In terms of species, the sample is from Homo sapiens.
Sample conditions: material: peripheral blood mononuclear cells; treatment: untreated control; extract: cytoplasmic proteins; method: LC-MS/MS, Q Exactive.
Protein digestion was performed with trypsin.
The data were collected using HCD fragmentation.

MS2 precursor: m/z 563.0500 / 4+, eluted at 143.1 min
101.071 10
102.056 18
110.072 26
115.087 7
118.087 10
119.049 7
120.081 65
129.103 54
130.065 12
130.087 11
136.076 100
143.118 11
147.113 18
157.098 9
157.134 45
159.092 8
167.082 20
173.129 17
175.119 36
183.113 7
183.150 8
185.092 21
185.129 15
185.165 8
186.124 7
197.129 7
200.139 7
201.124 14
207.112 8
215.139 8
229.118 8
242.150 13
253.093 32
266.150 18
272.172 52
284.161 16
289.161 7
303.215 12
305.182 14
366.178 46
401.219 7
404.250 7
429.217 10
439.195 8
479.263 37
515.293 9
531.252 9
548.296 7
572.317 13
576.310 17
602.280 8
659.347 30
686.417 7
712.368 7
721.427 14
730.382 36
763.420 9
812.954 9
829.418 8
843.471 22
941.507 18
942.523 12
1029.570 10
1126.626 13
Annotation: y1 +K = 147.113, y2 +R = 303.215, y4 +PD = 515.293, y5 +G = 572.317, y6 +S = 659.347, y7 +A = 730.382, y8 +L = 843.471, y10 +SV = 1029.570, y11 +P = 1126.626, b2 +DH = 253.093, b3 +I = 366.178, b4 +L = 479.263, b5 +P = 576.310, y1-18 = 129.103, y1-17 = 130.087, y3-17 = 401.219, y7-18 = 712.368, b8-18 = 829.418, int PS-28 = 157.098, int LA-28 = 157.134, int PS-18 = 167.082, int SI-28 = 173.129, int SI-18 = 183.113, int PS = 185.092, int LA = 185.129, int SI = 201.124, int PSV-18 = 266.150, int PSV = 284.161, imm H = 110.072, imm Y = 136.076
Ranking:
1) DHILPPSSIYPSVLASGPDRK	probable
Modified residues: none
Elemental formula: C101H161N27O31
Theoretical neutral mass: 2248.1852 Da
Precursor error: -6.3 ppm
Species: Homo sapiens
Precursor neutral mass: 2248.171 Da
Order not shown by the fragments: D1-H2, P6-Y10, S12-V13, P18-D19